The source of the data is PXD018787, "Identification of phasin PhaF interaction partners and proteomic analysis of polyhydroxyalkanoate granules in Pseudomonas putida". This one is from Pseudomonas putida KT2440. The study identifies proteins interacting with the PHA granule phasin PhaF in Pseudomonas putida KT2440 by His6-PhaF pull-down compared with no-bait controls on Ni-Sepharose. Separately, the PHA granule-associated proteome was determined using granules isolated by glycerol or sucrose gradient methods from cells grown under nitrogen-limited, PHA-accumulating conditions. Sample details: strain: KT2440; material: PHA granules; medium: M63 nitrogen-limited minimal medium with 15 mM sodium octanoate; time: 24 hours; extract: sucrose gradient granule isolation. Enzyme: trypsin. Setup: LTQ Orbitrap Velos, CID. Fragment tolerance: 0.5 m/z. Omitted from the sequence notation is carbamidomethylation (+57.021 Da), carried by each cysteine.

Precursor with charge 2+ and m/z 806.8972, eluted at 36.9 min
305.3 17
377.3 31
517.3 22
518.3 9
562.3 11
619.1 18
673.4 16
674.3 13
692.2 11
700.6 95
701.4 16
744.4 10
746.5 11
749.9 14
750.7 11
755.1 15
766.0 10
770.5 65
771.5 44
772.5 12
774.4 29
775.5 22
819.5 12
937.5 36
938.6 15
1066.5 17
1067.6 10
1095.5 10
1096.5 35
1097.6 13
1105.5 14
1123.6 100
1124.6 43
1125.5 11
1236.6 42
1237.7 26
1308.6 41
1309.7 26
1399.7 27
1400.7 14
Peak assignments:
305.3,y3
377.3,b3
517.3,y5
518.3,y5 iso1
562.3,y10^2
619.1,y11^2
673.4,y6
700.6,y12^2
749.9,y13^2
774.4,y7
937.5,y8
938.6,y8 iso1
1066.5,y9
1067.6,y9 iso1
1096.5,b9
1097.6,b9 iso1
1105.5,y10-18
1123.6,y10
1124.6,y10 iso1
1236.6,y11
1237.7,y11 iso1
1308.6,b11
1309.7,b11 iso1
1399.7,y12
1400.7,y12 iso1
Top candidate: NVYLGEYTRPDGTK - firm
Matched intensity: 72% | Cleavages seen: 10 of 13 | Protein: Imelysin-like domain-containing protein (PP_0913, Q88PD7) | Protein's organism: Pseudomonas putida | Order not shown by the fragments: P10-D11, G12-K14